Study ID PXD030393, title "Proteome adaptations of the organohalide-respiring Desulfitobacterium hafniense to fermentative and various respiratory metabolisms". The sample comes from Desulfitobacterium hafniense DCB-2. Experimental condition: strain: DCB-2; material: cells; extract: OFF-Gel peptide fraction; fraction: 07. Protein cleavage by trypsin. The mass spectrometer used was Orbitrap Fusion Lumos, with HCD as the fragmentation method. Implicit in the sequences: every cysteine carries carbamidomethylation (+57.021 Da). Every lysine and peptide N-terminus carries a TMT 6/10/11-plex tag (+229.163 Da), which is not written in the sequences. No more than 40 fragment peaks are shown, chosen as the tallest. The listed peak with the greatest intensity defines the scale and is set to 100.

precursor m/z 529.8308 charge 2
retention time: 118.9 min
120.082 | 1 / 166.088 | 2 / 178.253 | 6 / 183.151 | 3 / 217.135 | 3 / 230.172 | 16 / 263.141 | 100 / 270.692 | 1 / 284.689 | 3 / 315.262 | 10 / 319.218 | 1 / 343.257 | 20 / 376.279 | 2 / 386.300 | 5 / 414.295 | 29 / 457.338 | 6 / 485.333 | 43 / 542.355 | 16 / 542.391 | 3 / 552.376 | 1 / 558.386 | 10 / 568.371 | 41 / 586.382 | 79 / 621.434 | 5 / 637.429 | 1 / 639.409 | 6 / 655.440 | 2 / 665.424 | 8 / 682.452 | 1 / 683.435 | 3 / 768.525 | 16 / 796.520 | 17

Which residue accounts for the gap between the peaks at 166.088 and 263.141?
The two peaks differ by 97.053; this matches proline (P), residue mass 97.053.

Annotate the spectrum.
ion	m/z
y2+	263.14
b4+	586.38
b3+	485.33
b4-H2O+	568.37
b2+	414.30
b1+	343.26
b6+	796.52
cleaved tag	230.17
a6+	768.53
a1+	315.26
a4+	558.39
b5-H2O+	665.42
a3+	457.34
a2+	386.30
b5+	683.44
y1+	166.09
a5+	655.44
F immonium	120.08

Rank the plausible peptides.
LAATPLPF
Assignment confidence: firm, 99%
Other possibilities: none

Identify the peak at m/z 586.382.
m/z 586.382 is b4+: the first 4 residues (LAAT), charge 1+.

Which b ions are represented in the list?
b1, b2, b3, b4, b5 and b6.

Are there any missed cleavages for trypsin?
It has none.

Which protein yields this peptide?
Phosphohistidine phosphatase, SixA (Dhaf_2108, B8FS06), residues 118 to 125.